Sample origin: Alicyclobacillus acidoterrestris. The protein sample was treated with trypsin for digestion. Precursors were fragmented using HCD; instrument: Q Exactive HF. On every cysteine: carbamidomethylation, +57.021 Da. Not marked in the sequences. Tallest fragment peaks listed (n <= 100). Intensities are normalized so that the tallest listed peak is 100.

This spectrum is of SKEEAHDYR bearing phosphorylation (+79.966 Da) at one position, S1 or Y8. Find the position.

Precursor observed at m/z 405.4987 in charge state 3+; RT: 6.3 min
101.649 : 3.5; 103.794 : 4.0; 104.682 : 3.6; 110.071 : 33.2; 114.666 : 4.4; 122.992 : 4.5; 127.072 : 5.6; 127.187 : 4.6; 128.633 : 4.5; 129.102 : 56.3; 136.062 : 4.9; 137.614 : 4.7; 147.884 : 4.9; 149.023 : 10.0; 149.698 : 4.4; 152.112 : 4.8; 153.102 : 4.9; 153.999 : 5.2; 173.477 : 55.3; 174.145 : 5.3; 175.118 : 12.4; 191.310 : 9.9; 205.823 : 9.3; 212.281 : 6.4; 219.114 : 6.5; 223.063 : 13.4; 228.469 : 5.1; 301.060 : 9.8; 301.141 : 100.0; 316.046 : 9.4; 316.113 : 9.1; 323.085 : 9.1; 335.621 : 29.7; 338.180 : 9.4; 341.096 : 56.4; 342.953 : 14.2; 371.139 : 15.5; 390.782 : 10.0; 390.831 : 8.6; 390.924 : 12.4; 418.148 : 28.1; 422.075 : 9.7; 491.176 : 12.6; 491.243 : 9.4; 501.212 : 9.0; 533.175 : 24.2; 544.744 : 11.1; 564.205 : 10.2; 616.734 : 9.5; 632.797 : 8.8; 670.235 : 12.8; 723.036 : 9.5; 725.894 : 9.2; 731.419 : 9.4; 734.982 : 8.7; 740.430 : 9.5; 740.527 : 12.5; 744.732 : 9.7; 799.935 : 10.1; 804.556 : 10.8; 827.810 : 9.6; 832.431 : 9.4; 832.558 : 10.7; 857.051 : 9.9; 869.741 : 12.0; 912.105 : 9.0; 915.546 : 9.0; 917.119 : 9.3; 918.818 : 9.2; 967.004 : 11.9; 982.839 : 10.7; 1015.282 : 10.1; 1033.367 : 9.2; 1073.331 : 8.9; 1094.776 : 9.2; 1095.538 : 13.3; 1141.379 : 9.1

The site is Y8, and the peptide is written SKEEAHDY(+79.97)R. A modification at Y8 accounts for y4++ at 335.621, y2+ at 418.148 and y3+ at 533.175, whereas one at S1 does not.

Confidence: almost certain
Ions assigned:
ion	m/z
imm. H	110.071
y4++	335.621
y2+	418.148
y3+	533.175
y5++	371.139
y4+	670.235
y7-H2O++	491.176
y1+	175.118